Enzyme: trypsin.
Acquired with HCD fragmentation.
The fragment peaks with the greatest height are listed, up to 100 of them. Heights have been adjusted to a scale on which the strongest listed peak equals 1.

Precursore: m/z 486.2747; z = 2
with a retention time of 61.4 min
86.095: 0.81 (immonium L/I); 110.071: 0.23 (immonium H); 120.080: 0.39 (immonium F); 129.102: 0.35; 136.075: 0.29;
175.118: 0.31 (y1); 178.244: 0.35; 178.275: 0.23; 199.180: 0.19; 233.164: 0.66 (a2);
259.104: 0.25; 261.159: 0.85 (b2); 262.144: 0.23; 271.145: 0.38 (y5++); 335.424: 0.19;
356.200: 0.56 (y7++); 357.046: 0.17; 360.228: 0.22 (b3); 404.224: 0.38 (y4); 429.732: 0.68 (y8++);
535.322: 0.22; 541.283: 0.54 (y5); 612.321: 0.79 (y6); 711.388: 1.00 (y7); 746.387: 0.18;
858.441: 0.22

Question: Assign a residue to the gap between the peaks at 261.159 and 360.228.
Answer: With a residue mass of 99.068, valine (V) matches the gap of 99.069.

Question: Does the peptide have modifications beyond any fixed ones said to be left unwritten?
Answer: No modification to report.

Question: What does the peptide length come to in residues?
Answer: It contains 9 residues.

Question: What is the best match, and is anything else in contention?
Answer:
- IFVAHTAGR: confident, 99%

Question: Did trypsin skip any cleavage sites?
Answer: No, none.

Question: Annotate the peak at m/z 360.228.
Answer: The peak at m/z 360.228 is b3: the first 3 residues (IFV), charge 1+.

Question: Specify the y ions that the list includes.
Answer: y1, y4, y5, y6, y7 and y8.

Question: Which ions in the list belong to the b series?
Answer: b2 and b3.